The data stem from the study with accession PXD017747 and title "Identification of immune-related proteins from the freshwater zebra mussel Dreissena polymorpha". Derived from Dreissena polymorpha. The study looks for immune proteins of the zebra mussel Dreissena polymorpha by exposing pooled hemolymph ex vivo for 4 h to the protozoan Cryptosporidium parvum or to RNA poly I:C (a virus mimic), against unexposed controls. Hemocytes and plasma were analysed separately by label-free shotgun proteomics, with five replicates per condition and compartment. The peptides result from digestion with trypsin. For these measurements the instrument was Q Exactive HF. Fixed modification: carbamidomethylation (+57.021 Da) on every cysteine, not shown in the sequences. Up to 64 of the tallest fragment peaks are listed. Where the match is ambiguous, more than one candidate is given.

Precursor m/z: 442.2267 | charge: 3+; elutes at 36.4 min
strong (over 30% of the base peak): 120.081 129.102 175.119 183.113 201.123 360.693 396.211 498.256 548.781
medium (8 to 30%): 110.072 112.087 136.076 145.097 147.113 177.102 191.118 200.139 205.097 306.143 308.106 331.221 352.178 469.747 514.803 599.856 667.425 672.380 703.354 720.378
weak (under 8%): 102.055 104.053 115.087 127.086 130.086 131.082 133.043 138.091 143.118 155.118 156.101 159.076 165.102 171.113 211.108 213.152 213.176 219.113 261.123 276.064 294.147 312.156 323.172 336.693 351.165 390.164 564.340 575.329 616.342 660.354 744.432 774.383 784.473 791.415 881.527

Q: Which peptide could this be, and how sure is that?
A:
  EVTGFAPYERR (0.99)

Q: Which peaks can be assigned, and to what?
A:
mz,ion
120.081,Imm-F
498.256,y8++
201.123,a2
175.119,y1
548.781,y9++
396.211,y6++
360.693,y5++
352.178,y5-NH3++
703.354,y5-NH3
191.118,internal FA-CO
469.747,y7++
136.076,Imm-Y
205.097,internal GF
177.102,internal GF-CO
306.143,internal TGF
331.221,y2
720.378,y5
112.087,Imm-R-NH3
774.383,y6-NH3
211.108,b2-H2O
102.055,a1
159.076,internal TG
312.156,b3-H2O
261.123,internal PY
131.082,internal TG-CO
791.415,y6
390.164,internal PYE
219.113,internal FA